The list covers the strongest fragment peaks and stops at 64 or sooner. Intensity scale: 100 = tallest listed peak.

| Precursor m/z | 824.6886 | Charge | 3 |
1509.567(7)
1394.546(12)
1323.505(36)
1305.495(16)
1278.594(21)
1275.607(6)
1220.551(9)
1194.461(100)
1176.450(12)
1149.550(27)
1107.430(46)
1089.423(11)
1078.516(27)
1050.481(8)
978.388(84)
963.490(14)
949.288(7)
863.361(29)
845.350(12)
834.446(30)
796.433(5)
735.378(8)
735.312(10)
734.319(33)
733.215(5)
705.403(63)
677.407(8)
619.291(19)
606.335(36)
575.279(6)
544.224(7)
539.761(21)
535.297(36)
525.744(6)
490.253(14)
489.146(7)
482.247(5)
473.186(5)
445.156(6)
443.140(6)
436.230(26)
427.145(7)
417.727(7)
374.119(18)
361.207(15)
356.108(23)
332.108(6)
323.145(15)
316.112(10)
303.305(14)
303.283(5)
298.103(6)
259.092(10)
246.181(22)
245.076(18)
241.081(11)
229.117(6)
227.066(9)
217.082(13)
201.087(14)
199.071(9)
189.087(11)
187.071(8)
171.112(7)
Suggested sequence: GQHLVAVEEDAESEDEDEEDVK
Assignment confidence: 0.99
Chemical formula: C100H154N26O47; Calculated monoisotopic mass: 2471.0460 Da; Share of listed intensity explained: 91%; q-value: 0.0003; Source protein: Nucleophosmin (Npm1, Q61937); Precursor neutral mass: 2471.044 Da
Annotated peaks: 246.181 is y2, 361.207 is y3, 490.253 is y4, 619.291 is y5, 734.319 is y6, 863.361 is y7, 978.388 is y8, 1107.430 is y9, 1194.461 is y10, 1323.505 is y11, 1394.546 is y12, 1509.567 is y13, 323.145 is b3, 436.230 is b4, 535.297 is b5, 606.335 is b6, 705.403 is b7, 834.446 is b8, 417.727 is b8^2+, 963.490 is b9, 482.247 is b9^2+, 1078.516 is b10, 539.761 is b10^2+, 1149.550 is b11, 575.279 is b11^2+, 1278.594 is b12, 845.350 is y7-H2O, 1089.423 is y9-H2O, 1176.450 is y10-H2O, 1305.495 is y11-H2O, 677.407 is a7, 171.112 is int(VA), 187.071 is int(DA), 189.087 is int(ES-CO), 199.071 is int(ES-H2O), 201.087 is int(AE), 217.082 is int(ES), 227.066 is int(ED-H2O), 229.117 is int(VE), 241.081 is int(EE-H2O), 245.076 is int(ED), 259.092 is int(EE), 298.103 is int(EDA-H2O), 316.112 is int(EDA), 332.108 is int(SED), 356.108 is int(EED-H2O), 374.119 is int(EED), 445.156 is int(EEDA), 473.186 is int(VEED), 489.146 is int(EDED)

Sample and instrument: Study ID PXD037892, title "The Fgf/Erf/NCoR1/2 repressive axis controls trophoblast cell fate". Species sampled: Mus musculus. Recorded for this sample: strain: TSGFP trophoblast stem cell line; material: trophoblast stem cells; genotype: Tbl1x-3xFlag overexpression; treatment: PD0325901; dose: 3 µM; extract: anti-FLAG co-immunoprecipitation of nuclear extract, on-bead digest; method: Q Exactive HF. Proteins were digested with trypsin. Spectra were acquired by HCD fragmentation.